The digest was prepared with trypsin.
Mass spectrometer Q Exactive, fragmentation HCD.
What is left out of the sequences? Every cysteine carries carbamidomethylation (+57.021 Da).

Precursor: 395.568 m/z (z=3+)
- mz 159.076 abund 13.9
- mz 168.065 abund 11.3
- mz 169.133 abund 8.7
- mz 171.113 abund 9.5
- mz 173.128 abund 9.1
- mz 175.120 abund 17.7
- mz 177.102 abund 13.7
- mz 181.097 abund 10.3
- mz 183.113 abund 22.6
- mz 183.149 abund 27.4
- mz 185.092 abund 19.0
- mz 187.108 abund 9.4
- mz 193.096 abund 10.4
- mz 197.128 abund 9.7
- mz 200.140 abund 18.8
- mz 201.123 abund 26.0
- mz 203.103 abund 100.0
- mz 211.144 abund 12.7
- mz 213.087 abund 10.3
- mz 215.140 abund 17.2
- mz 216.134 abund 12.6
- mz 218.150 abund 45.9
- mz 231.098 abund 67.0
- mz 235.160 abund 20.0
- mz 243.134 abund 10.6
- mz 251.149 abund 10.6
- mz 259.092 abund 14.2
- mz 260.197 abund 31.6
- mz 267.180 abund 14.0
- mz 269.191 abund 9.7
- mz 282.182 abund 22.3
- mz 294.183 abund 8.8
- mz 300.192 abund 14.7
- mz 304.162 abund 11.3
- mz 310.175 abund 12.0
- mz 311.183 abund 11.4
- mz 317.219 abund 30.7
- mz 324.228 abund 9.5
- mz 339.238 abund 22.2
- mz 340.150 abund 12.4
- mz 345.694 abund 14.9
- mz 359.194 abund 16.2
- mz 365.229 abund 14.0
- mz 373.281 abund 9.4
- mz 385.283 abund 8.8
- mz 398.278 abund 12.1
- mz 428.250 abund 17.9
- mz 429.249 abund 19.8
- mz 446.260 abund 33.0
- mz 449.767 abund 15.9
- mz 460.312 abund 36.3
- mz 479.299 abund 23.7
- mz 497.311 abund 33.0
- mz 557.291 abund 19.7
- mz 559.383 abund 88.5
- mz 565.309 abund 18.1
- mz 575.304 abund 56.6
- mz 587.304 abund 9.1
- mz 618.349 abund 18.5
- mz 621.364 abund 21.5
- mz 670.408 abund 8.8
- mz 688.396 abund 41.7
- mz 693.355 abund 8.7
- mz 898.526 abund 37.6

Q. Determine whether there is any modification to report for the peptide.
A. None.

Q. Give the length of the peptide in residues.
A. The peptide is 11 residues long.

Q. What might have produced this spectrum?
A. ASKPILEEVAK
Certainty: 0.99
Also possible: nothing close

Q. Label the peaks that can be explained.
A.
* 575.304 = y5
* 218.150 = y2
* 688.396 = y6
* 898.526 = y8
* 497.311 = b5
* 446.260 = y4
* 317.219 = y3
* 201.123 = y2-NH3
* 479.299 = b5-H2O
* 339.238 = internal KPI
* 557.291 = y5-H2O
* 200.140 = y2-H2O
* 428.250 = y4-H2O
* 449.767 = y8 2+
* 300.192 = y3-NH3
* 159.076 = b2
* 324.228 = internal PIL